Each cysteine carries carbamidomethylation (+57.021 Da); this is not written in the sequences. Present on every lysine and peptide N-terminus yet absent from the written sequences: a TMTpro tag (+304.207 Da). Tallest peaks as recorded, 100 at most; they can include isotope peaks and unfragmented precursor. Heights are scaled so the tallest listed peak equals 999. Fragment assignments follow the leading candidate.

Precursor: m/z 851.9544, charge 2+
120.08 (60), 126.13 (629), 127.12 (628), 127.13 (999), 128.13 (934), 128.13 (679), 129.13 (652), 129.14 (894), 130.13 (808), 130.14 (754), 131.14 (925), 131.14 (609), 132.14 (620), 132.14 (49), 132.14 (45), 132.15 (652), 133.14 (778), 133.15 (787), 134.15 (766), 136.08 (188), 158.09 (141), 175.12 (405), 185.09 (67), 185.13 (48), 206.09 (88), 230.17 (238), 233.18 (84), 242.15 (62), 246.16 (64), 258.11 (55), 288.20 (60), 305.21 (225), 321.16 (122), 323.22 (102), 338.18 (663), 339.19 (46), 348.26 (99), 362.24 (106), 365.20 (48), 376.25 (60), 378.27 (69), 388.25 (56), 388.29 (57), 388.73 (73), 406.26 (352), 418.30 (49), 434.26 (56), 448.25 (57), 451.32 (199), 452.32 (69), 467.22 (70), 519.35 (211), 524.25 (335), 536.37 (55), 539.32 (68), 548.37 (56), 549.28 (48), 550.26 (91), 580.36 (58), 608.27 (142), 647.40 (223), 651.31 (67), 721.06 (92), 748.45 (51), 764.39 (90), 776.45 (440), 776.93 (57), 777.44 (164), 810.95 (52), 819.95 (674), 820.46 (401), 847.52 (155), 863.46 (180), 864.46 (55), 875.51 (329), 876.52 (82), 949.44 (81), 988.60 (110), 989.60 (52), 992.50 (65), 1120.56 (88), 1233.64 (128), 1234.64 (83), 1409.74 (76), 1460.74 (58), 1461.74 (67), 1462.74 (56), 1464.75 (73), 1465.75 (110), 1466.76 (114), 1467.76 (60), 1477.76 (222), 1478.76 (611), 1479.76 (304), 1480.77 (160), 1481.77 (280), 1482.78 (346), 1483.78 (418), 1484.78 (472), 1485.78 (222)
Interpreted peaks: 126.13 is reporter ion, 127.12 is reporter ion, 127.13 is reporter ion, 128.13 is reporter ion, 128.13 is reporter ion, 129.13 is reporter ion, 129.14 is reporter ion, 130.13 is reporter ion, 130.14 is reporter ion, 131.14 is reporter ion, 131.14 is reporter ion, 132.14 is reporter ion, 132.14 is reporter ion, 132.14 is reporter ion, 132.15 is reporter ion, 133.14 is reporter ion, 133.15 is reporter ion, 134.15 is reporter ion, 136.08 is immonium Y, 158.09 is y_1-NH3, 175.12 is y_1, 305.21 is whole tag, 321.16 is y_2-NH3, 338.18 is y_2, 339.19 is y_2 isotope, 378.27 is a_1, 406.26 is b_1, 467.22 is y_3, 519.35 is b_2, 550.26 is y_4-CH4SO, 647.40 is b_3, 651.31 is y_5-CH4SO, 748.45 is a_4, 764.39 is y_6-CH4SO, 776.45 is b_4, 777.44 is b_4 isotope, 819.95 is p-CH4SO++, 820.46 is p-CH4SO++ isotope, 847.52 is a_5, 863.46 is y_7-CH4SO, 864.46 is y_7-CH4SO isotope, 875.51 is b_5, 876.52 is b_5 isotope, 988.60 is b_6, 989.60 is b_6 isotope, 992.50 is y_8-CH4SO, 1120.56 is y_9-CH4SO, 1233.64 is y_10-CH4SO, 1234.64 is y_10-CH4SO isotope
Leading candidate: TLQEVLTM(ox)EYR
Match confidence: very strong
Mods: oxidation on M8
Calculated monoisotopic mass: 1701.8932 Da
Precursor mass error: +0.6 ppm
Intensity explained: 74%
Cleavages seen: 9 of 10
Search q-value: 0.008
Source protein: 3-hydroxyisobutyryl-CoA hydrolase, mitochondrial (Hibch, Q5XIE6)
Location: 320-330
Species: Rattus norvegicus

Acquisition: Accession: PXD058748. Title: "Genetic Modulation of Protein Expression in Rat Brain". Sample species: Rattus norvegicus. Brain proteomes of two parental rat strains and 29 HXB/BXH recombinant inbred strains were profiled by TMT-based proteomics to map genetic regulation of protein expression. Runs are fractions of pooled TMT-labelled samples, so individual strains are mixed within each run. The proteins were cleaved with trypsin. Fragment spectra were generated by HCD and measured on Orbitrap Fusion.